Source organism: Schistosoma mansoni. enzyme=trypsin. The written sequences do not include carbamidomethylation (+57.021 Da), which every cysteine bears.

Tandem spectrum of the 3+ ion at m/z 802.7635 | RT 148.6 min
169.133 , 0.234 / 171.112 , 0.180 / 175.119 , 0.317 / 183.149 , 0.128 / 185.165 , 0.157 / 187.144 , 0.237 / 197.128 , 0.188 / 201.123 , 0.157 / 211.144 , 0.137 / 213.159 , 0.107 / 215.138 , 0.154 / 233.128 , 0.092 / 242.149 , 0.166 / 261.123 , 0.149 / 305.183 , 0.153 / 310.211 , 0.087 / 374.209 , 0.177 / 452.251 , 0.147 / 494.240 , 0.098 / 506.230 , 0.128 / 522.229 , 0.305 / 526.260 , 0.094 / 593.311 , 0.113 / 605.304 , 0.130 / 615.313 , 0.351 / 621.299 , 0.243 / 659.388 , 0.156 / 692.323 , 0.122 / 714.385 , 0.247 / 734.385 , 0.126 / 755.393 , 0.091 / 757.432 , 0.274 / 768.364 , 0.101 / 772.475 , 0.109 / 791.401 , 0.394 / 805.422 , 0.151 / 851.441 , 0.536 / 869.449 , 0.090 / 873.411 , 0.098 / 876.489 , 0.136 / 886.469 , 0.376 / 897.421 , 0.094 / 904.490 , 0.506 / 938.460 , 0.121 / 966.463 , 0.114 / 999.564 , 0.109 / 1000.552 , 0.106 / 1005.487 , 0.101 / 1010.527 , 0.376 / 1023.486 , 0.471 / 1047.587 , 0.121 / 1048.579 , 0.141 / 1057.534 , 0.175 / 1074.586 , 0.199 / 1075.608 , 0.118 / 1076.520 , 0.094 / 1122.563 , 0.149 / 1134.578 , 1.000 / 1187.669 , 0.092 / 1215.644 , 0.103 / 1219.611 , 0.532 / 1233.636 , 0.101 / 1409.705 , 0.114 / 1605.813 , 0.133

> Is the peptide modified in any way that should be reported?
Yes, record deamidation on N16.

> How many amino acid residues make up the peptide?
It has 23 residues.

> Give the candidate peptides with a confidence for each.
LGLPTADHVLGLPVGN[Deamidated]HVYFSAK
P(correct): 99%

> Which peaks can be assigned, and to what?
y3 = 305.18; y4 = 452.25; y5 = 615.31; y6 = 714.39; y7 = 851.44; y8 = 966.46; y9 = 1023.49; y10 = 1122.56; y11 = 1219.61; b2 = 171.11; b8 = 805.42; b9 = 904.49; b11 = 1074.59; b12 = 1187.67; y2-NH3 = 201.12; y9-H2O = 1005.49; b9-H2O = 886.47; b10-H2O = 999.56; a9 = 876.49; internal-LPV = 310.21; internal-PTADH = 522.23; internal-PVGN[Deamidated]HV = 605.30; internal-PTADHV = 621.30